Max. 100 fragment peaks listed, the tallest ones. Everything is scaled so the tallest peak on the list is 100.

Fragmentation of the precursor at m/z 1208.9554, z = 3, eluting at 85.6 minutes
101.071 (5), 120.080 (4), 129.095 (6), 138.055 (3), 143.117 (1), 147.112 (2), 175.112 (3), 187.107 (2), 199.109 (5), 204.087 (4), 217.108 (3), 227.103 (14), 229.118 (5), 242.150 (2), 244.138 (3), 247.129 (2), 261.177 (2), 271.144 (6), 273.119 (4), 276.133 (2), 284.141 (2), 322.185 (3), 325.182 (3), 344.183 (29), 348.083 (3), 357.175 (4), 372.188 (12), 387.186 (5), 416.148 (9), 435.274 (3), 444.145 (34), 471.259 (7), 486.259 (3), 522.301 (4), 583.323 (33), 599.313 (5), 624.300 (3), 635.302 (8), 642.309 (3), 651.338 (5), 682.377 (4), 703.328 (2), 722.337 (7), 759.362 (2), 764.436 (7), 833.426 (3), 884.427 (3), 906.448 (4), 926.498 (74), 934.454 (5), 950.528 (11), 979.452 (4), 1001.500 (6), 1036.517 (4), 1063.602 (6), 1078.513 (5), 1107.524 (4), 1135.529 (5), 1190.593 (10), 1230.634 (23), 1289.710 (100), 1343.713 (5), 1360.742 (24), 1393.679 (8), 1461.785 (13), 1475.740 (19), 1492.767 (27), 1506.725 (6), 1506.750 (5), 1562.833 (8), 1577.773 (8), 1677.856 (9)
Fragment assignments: 322.185 -> y2 +FR; 435.274 -> y3 +I; 522.301 -> y4 +S; 651.338 -> y5 +E; 764.436 -> y6 +I; 950.528 -> y8 +SV; 1063.602 -> y9 +L; 1289.710 -> y11 +PE; 1360.742 -> y12 +A; 1461.785 -> y13 +T; 1562.833 -> y14 +T; 1677.856 -> y15 +D; 273.119 -> b3 +GSQ; 372.188 -> b4 +V; 471.259 -> b5 +V; 599.313 -> b7 +GA; 1001.500 -> b11; 1506.725 -> b15; 1577.773 -> b16 +A; 1343.713 -> y12-NH3; 884.427 -> b10-H2O; 387.186 -> internal-TGLD; 101.071 -> immonium Q; 120.080 -> immonium F
Shortlist:
* GSQVVGAGM[Oxidation]VVNDYLAVTGLDTTAPELSVIESIFR - 0.99
Matched intensity: 39%; Cleavages seen: 19 of 34; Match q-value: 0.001; Measured neutral mass: 3623.844 Da; Order not shown by the fragments: G1-Q3, G6-A7, G8-V11, N12-L15, V17-L20, P25-E26, S28-V29, F34-R35

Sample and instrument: Proteins were cut into peptides with trypsin.